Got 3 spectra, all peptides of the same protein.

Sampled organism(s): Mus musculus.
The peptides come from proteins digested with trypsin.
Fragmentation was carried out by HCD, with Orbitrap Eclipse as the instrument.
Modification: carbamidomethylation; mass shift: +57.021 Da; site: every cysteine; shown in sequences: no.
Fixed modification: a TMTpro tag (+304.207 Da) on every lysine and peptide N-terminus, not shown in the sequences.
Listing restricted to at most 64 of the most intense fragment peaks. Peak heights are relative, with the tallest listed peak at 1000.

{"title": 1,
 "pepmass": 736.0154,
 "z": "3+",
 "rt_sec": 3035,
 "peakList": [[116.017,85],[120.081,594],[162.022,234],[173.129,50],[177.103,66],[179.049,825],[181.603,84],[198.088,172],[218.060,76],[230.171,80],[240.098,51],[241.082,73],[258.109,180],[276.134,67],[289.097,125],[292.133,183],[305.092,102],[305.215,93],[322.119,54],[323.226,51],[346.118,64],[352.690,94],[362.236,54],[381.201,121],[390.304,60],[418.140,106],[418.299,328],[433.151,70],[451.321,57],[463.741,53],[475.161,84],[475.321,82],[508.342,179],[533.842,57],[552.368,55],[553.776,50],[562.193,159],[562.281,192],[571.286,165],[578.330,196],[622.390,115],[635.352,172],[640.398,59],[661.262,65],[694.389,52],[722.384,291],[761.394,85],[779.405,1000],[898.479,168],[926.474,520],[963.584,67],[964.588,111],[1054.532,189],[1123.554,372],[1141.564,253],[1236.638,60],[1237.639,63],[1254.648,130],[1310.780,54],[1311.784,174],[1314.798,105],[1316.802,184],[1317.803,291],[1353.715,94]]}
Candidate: LCGSGFQSIVSGCQEIC, 99%
Marked peaks: immonium F = 120.081; y1 = 179.049; CG internal = 218.060; QE-H2O internal = 240.098; QE internal = 258.109; FQ internal = 276.134; CQ internal = 289.097; y2 = 292.133; CGS internal = 305.092; tag ion = 305.215; GCQ internal = 346.118; a1 = 390.304; CQE internal = 418.140; b1 = 418.299; SGCQ internal = 433.151; GCQE internal = 475.161; b2 = 578.330; b3 = 635.352; a4 = 694.389; b4 = 722.384; b5-H2O = 761.394; b5 = 779.405; a6 = 898.479; b6 = 926.474; b7 = 1054.532; b8-H2O = 1123.554; b8 = 1141.564; b9-H2O = 1236.638; b9-H2O isotope = 1237.639; b9 = 1254.648; b10 = 1353.715

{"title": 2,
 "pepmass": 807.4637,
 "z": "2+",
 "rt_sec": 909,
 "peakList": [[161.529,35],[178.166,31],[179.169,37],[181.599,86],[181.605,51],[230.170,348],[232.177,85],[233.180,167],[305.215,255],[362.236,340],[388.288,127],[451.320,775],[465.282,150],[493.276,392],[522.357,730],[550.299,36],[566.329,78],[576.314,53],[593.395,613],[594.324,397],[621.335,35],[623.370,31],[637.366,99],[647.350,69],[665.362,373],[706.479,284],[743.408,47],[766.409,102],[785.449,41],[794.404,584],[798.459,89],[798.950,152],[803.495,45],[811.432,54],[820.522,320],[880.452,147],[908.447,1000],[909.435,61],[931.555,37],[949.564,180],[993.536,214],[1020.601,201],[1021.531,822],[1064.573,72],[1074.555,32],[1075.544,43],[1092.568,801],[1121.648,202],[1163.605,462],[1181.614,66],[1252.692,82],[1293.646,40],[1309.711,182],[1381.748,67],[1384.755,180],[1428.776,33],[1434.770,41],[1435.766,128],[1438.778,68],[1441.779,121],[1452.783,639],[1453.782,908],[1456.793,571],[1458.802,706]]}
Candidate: GMTAENLAAK, 99%
Marked peaks: tag ion = 305.215; b1 = 362.236; y1 = 451.320; a2 = 465.282; b2 = 493.276; y2 = 522.357; a3 = 566.329; b3-H2O = 576.314; y3 = 593.395; b3 = 594.324; a4 = 637.366; b4-H2O = 647.350; b4 = 665.362; y4 = 706.479; a5 = 766.409; b5 = 794.404; p-H2O++ = 798.459; p-NH3++ = 798.950; y5-NH3 = 803.495; y5 = 820.522; a6 = 880.452; b6 = 908.447; y6-H2O = 931.555; y6 = 949.564; a7 = 993.536; y7 = 1020.601; b7 = 1021.531; a8 = 1064.573; b8-H2O = 1074.555; b8-NH3 = 1075.544; b8 = 1092.568; y8 = 1121.648; b9 = 1163.605; y9 = 1252.692

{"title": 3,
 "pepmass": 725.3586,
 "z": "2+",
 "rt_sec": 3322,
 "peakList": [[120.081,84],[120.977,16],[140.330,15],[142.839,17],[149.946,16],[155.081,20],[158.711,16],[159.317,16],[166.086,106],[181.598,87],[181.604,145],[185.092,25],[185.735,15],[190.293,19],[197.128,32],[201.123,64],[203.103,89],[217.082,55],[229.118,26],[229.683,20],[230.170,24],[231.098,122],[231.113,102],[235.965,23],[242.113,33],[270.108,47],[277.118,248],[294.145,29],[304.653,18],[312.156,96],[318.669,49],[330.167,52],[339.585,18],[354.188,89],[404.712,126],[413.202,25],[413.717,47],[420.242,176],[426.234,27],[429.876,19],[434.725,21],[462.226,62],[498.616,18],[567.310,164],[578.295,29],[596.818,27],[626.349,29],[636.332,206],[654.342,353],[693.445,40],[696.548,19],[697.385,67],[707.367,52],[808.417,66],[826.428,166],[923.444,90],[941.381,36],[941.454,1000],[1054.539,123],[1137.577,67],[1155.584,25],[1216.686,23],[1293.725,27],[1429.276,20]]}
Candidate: DFSATDLTEF, 99%
Marked peaks: immonium F = 120.081; y1 = 166.086; DL-CO internal = 201.123; TE-CO internal = 203.103; TD internal = 217.082; DL internal = 229.118; TE internal = 231.098; y2-H2O = 277.118; TDL-H2O internal = 312.156; TDL internal = 330.167; b1 = 420.242; b2 = 567.310; a3 = 626.349; b3-H2O = 636.332; b3 = 654.342; b4-H2O = 707.367; b5-H2O = 808.417; b5 = 826.428; b6-H2O = 923.444; b6 = 941.454; b7 = 1054.539; b8-H2O = 1137.577; b8 = 1155.584

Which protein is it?
3-ketoacyl-CoA thiolase, mitochondrial (Acaa2, Q8BWT1).

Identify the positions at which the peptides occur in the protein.
DFSATDLTEF (26-35), LCGSGFQSIVSGCQEIC (91-107), GMTAENLAAK (162-171).

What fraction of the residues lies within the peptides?
Of the 397 residues in the protein, the peptides cover 37, or 9%.